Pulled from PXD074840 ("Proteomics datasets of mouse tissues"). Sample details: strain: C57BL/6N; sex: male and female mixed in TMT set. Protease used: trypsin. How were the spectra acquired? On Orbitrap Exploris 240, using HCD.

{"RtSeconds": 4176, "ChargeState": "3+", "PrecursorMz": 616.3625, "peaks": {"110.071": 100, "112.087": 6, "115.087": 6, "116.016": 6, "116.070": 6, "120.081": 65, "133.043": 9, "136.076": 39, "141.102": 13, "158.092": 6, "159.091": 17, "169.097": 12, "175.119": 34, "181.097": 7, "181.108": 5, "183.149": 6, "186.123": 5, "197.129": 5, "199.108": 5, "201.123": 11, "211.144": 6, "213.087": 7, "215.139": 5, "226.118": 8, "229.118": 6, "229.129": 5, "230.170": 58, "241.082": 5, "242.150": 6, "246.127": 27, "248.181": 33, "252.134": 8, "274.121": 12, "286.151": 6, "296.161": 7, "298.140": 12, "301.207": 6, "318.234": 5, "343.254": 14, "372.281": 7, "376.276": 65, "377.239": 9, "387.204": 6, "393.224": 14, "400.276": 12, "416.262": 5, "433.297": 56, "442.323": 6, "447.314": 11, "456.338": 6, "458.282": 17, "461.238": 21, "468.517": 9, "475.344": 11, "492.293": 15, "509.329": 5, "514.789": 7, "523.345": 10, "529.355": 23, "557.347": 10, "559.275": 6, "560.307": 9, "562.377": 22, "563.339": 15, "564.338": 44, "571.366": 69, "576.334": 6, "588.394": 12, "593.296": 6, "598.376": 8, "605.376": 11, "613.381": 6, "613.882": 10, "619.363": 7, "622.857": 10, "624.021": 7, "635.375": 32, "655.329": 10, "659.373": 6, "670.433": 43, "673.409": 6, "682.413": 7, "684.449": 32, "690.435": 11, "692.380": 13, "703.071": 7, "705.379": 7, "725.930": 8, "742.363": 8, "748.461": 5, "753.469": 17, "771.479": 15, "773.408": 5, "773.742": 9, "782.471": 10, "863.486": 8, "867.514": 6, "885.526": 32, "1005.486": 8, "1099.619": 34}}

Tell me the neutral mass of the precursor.
1846.066 Da [(m/z − 1.00728) × 3].

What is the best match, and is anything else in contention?
[TMT6plex]-ILDISNVDLAMGK[TMT6plex]
Estimated probability: 0.99
Could also be: none close

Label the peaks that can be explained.
m/z 230.170: cleaved tag
m/z 343.254: b1
m/z 376.276: y1
m/z 433.297: y2
m/z 456.338: b2
m/z 564.338: y3
m/z 571.366: b3
m/z 635.375: y4
m/z 684.449: b4
m/z 748.461: y5
m/z 753.469: b5-H2O
m/z 771.479: b5
m/z 863.486: y6
m/z 867.514: b6-H2O
m/z 885.526: b6
m/z 1099.619: b8

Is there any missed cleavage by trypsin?
Missed sites: 0.

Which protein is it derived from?
Mitochondrial import inner membrane translocase subunit TIM44 (Timm44, O35857), residues 369 to 381.

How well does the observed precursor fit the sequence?
The m/z should be 616.3619 in theory, so the error is +0.9 ppm.